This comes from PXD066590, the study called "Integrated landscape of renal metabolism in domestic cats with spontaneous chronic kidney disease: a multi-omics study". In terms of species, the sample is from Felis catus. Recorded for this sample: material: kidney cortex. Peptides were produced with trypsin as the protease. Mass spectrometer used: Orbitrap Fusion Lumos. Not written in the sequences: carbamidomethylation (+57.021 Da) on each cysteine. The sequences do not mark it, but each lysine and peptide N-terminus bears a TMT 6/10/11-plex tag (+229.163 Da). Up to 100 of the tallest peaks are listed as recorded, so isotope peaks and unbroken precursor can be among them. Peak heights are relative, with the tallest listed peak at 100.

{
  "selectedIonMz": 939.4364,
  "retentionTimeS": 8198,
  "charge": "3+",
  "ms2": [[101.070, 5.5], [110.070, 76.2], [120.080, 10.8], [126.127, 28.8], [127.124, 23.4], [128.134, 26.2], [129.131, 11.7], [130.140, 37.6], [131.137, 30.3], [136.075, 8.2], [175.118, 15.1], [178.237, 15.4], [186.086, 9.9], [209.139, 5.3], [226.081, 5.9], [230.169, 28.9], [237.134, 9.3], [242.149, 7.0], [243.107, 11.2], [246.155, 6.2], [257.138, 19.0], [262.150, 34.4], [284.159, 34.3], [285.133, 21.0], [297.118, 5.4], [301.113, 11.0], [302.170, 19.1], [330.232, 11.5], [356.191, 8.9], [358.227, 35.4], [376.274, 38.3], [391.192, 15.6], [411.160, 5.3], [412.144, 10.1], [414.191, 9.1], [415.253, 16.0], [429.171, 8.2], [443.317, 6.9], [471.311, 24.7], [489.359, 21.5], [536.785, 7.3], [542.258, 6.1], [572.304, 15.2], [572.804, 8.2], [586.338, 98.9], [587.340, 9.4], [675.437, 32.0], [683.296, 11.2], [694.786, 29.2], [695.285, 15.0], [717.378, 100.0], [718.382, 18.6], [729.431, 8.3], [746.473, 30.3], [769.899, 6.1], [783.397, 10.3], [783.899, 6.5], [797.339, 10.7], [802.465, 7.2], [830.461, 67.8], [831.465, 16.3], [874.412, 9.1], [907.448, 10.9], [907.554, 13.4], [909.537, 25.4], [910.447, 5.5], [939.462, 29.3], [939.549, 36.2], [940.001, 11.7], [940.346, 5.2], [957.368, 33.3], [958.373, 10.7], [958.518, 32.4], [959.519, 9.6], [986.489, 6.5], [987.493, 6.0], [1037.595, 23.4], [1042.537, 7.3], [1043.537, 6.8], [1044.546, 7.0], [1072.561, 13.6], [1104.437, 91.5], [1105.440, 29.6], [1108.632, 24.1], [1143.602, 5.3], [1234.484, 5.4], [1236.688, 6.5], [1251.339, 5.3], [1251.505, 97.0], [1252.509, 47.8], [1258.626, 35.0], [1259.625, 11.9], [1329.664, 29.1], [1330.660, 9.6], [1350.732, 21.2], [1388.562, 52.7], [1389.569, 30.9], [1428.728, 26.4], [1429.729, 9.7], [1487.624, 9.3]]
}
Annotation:
m/z 175.118: y1
m/z 262.150: y2
m/z 391.192: y3
m/z 683.296: y5
m/z 797.339: y6
m/z 957.368: y7
m/z 1104.437: y8
m/z 1251.505: y9
m/z 1388.562: y10
m/z 694.786: y10^2+
m/z 1487.624: y11
m/z 358.227: b1
m/z 471.311: b2
m/z 586.338: b3
m/z 717.378: b4
m/z 830.461: b5
m/z 958.518: b6
m/z 1072.561: b7
m/z 1143.602: b8
m/z 1258.626: b9
m/z 1329.664: b10
m/z 1428.728: b11
m/z 783.397: b12^2+
m/z 1234.484: y9-NH3
m/z 330.232: a1
m/z 443.317: a2
m/z 802.465: a5
m/z 186.086: internal NA
m/z 209.139: internal VH-CO
m/z 237.134: internal VH
m/z 242.149: internal IQ
m/z 243.107: internal QN
m/z 257.138: internal HF-CO
m/z 285.133: internal HF
m/z 301.113: internal NAD
m/z 356.191: internal IQN
m/z 429.171: internal QNAD
m/z 101.070: imm Q
m/z 110.070: imm H
m/z 120.080: imm F
m/z 136.075: imm Y
m/z 230.169: cleaved tag
m/z 126.127: reporter ion
m/z 127.124: reporter ion
m/z 128.134: reporter ion
m/z 129.131: reporter ion
m/z 130.140: reporter ion
m/z 131.137: reporter ion
m/z 587.340: b3 13C
m/z 695.285: y10^2+ 13C
m/z 718.382: b4 13C
m/z 783.899: b12^2+ 13C
m/z 831.465: b5 13C
m/z 958.373: y7 13C
m/z 959.519: b6 13C
m/z 1105.440: y8 13C
m/z 1252.509: y9 13C
m/z 1259.625: b9 13C
m/z 1330.660: b10 13C
m/z 1389.569: y10 13C
m/z 1429.729: b11 13C
Best candidate: QLN[+0.9840]MIQNADAVHFFCNYEESR
Posterior probability: 0.99
Modified residues: deamidation on N3
Theoretical neutral mass: 2815.2897 Da
Precursor error: -0.8 ppm
Explained intensity: 73%
Source protein: 4-aminobutyrate aminotransferase, mitochondrial (ABAT, A0ABI7WPM3)
Order not shown by the fragments: Y17-E18